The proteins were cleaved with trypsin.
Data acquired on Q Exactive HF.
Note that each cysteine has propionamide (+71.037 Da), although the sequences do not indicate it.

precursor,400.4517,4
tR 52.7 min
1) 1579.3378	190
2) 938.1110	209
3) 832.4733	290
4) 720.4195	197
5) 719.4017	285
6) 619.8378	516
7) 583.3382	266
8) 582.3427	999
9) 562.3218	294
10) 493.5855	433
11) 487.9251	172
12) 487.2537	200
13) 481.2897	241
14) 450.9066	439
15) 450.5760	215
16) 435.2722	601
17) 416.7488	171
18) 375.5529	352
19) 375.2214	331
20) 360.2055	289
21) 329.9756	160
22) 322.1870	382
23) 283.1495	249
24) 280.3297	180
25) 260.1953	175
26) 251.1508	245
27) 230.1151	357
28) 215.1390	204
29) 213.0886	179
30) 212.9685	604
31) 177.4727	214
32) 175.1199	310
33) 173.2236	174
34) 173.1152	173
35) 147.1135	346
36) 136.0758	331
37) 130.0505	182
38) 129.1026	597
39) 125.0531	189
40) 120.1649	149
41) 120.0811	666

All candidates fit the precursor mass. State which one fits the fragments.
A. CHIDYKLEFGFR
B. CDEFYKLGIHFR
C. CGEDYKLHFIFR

C, which is CGEDYKLHFIFR.

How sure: 0.99
Fragment ions: 120.0811 -> F immonium, 136.0758 -> Y immonium, 175.1199 -> y1+, 251.1508 -> internal LH, 322.1870 -> y2+, 360.2055 -> y5++, 375.2214 -> y8+++, 375.5529 -> y8+++ M+1, 416.7488 -> y6++, 435.2722 -> y3+, 562.3218 -> y8++, 582.3427 -> y4+, 619.8378 -> y9++, 719.4017 -> y5+, 832.4733 -> y6+